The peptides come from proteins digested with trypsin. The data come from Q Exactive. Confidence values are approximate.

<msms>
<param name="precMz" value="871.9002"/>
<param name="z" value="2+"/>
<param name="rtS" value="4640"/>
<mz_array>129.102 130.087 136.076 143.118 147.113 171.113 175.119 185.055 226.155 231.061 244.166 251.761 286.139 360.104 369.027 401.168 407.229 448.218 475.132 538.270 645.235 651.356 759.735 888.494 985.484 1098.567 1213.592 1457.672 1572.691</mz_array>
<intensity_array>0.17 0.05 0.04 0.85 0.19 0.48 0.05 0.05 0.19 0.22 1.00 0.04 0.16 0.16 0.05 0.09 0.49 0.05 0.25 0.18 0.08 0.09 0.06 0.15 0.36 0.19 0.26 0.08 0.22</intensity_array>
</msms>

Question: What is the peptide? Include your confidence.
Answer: AVDDEDLNGYLMYPK
Estimated confidence: confident, 99%
Other contenders: none

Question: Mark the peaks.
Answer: 244.166 [y2], 143.118 [a2], 407.229 [y3], 171.113 [b2], 985.484 [y8], 1213.592 [y10], 475.132 [internal DDED], 231.061 [internal DD], 1572.691 [y13], 226.155 [y2-H2O], 147.113 [y1], 1098.567 [y9], 538.270 [y4], 129.102 [y1-H2O], 360.104 [internal DDE], 286.139 [b3], 651.356 [y5], 401.168 [b4], 645.235 [b6], 1457.672 [y12], 448.218 [internal LNGY], 130.087 [y1-NH3], 136.076 [Imm-Y]

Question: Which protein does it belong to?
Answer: Pyruvate carboxylase (Pden_4144, A1B9L4), residues 967 to 981.